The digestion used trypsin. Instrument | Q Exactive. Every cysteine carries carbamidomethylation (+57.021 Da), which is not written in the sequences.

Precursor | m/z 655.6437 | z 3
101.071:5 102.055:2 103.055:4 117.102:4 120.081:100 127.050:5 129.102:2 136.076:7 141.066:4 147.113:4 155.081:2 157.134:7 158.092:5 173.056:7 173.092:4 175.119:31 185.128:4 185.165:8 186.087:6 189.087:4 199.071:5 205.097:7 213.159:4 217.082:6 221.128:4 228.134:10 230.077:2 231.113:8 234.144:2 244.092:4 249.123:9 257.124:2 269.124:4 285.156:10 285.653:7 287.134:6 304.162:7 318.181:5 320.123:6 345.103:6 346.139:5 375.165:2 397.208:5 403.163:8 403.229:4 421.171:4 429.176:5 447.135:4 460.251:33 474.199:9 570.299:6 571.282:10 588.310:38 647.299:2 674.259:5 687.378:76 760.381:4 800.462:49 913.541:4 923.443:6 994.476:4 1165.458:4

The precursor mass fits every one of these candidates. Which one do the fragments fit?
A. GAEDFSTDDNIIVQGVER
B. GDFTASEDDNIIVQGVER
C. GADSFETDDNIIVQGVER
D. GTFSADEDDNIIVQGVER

Answer B: GDFTASEDDNIIVQGVER.

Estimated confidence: near certain, 99%
Assigned peaks: imm(Q) at 101.071 | imm(E) at 102.055 | imm(F) at 120.081 | int TA-H2O at 155.081 | y1-NH3 at 158.092 | b2 at 173.056 | int TA at 173.092 | y1 at 175.119 | int IV-CO at 185.165 | int QG at 186.087 | int SE-CO at 189.087 | int SE-H2O at 199.071 | int IV at 213.159 | int SE at 217.082 | int FT-CO at 221.128 | int NI at 228.134 | int DN at 230.077 | int FT-H2O at 231.113 | int FT at 249.123 | int VQG at 285.156 | y5-H2O++ at 285.653 | y2-NH3 at 287.134 | y2 at 304.162 | b3 at 320.123 | int DDN at 345.103 | b4-H2O at 403.163 | y3 at 403.229 | b4 at 421.171 | int SEDD at 447.135 | y4 at 460.251 | b5-H2O at 474.199 | y5-H2O at 570.299 | y5-NH3 at 571.282 | y5 at 588.310 | y6 at 687.378 | y7 at 800.462 | y8 at 913.541 | b11 at 1165.458